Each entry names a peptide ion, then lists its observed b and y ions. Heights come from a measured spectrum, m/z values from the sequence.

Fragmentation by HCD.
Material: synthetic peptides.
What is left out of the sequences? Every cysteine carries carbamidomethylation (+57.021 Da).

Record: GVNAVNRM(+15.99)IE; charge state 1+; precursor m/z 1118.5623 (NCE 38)
148.060	2	y1
157.097	12	b2
261.145	3	y2
271.140	83	b3
342.177	100	b4
441.246	22	b5
555.289	6	b6
711.390	42	b7
777.392	5	y6

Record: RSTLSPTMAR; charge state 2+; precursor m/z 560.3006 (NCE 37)
175.119	100	y1
246.156	100	y2
545.304	28	b5
575.297	14	y5
662.329	17	y6
743.405	24	b7
775.413	10	y7
874.445	14	b8
945.482	14	b9
963.493	28	y9

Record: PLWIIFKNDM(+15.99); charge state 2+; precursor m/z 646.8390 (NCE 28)
166.053	10	y1
211.144	88	b2
281.080	7	y2
395.123	9	y3
397.223	71	b3
510.307	32	b4
523.218	32	y4
564.316	5	b9++
623.392	15	b5
670.286	63	y5
783.371	100	y6
896.455	63	y7
1082.534	79	y8
1195.618	13	y9

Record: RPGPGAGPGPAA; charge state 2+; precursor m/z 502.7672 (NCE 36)
161.092	2	y2
254.161	7	b2
258.145	16	y3
297.161	5	b7++
315.166	2	y4
345.688	7	b8++
374.198	15	b9++
412.219	5	y5
422.725	11	b10++
465.257	2	b5
469.241	3	y6
536.294	6	b6
593.315	29	b7
690.368	3	b8
747.390	100	b9
915.480	1	b11

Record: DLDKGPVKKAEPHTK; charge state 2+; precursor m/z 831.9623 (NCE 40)
147.113	11	y1
229.118	33	b2
248.160	49	y2
344.145	16	b3
385.219	37	y3
482.272	100	y4
529.262	26	b5
660.393	32	y12++
682.352	21	y6
810.447	28	y7
938.542	27	y8
1134.663	19	y10
1191.684	28	y11

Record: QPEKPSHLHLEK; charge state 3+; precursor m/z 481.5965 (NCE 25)
147.113	57	y1
226.119	24	b2
263.653	5	y4++
276.155	19	y2
320.195	19	y5++
388.724	24	y6++
389.239	24	y3
480.767	100	y8++
526.298	57	y4
544.814	38	y9++
609.336	24	y10++
639.382	48	y5
648.838	33	b11++
657.862	19	y11++
776.441	5	y6
960.526	14	y8

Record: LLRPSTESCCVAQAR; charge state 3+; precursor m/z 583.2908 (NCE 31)
175.119	9	y1
227.175	4	b2
246.156	11	y2
272.664	2	y5++
334.708	1	b6++
352.679	6	y6++
374.215	18	y3
383.277	16	b3
399.229	8	b7++
432.694	10	y7++
442.745	15	b8++
445.252	100	y4
476.210	1	y8++
522.761	3	b9++
544.320	54	y5
567.361	3	b5
602.776	4	b10++
652.310	1	b11++
668.409	10	b6
683.298	2	y12++
704.351	62	y6
761.348	11	y13++
797.452	34	b7
817.891	2	y14++
864.381	18	y7
884.484	23	b8
951.414	11	y8
1044.514	12	b9
1204.545	7	b10

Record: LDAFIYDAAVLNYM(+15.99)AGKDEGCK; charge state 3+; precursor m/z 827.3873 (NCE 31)
147.113	14	y1
229.118	98	b2
300.155	100	b3
307.143	6	y2
364.165	17	y3
447.224	42	b4
493.208	18	y4
560.308	5	b5
608.234	11	y5
644.768	7	y11++
701.310	16	y12++
736.329	6	y6
750.845	12	y13++
786.363	10	y14++
793.351	17	y7
821.882	13	y15++
838.398	2	b7
864.388	18	y8
879.395	21	y16++
909.435	2	b8
960.927	35	y17++
980.472	17	b9
1011.423	13	y9
1017.469	12	y18++
1091.003	4	y19++
1126.522	3	y20++
1174.487	12	y10
1288.530	20	y11
1401.614	20	y12
1500.682	7	y13

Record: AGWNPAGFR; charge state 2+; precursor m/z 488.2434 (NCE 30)
129.066	2	b2
175.119	3	y1
274.153	8	y5++
315.145	10	b3
322.187	1	y2
331.174	2	y6++
379.209	6	y3
424.214	1	y7++
429.188	7	b4
450.246	6	y4
547.299	100	y5
661.342	37	y6
847.421	3	y7
904.442	2	y8

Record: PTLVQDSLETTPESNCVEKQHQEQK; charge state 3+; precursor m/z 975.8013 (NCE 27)
199.108	25	b2
312.192	100	b3
411.260	75	b4
539.319	25	b5
654.346	25	b6
669.331	25	y5
870.902	62	y14++
921.426	25	y15++
971.950	38	y16++
1036.471	25	y17++
1093.013	12	y18++
1136.529	38	y19++
1194.043	75	y20++
1258.072	38	y21++
1307.606	25	y22++
1740.797	25	y14

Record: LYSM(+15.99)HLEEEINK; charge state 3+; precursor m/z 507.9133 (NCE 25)
147.113	2	y1
261.156	4	y2
277.155	10	b2
374.240	2	y3
503.282	2	y4
506.259	9	y8++
579.777	4	y9++
623.293	100	y10++
632.325	3	y5
648.281	2	b5
704.824	62	y11++
761.365	5	b6
874.452	3	y7
1011.511	3	y8
1148.493	1	b9

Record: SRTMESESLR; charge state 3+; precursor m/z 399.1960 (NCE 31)
175.119	50	y1
188.121	2	y3++
244.140	13	b2
288.203	19	y2
296.158	2	y5++
345.188	43	b3
375.235	100	y3
476.229	62	b4
504.278	40	y4
554.774	7	y9++
591.310	67	y5
605.271	44	b5
692.303	11	b6
720.352	12	y6

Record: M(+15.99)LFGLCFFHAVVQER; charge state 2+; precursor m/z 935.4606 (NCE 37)
175.119	55	y1
261.127	48	b2
408.195	40	b3
419.730	18	y7++
432.220	30	y3
531.289	34	y4
630.357	37	y5
646.814	10	y10++
701.394	87	y6
731.867	7	y12++
805.401	30	y13++
838.453	100	y7
985.521	91	y8
1132.590	56	y9
1292.620	78	y10
1462.726	38	y12
1609.794	15	y13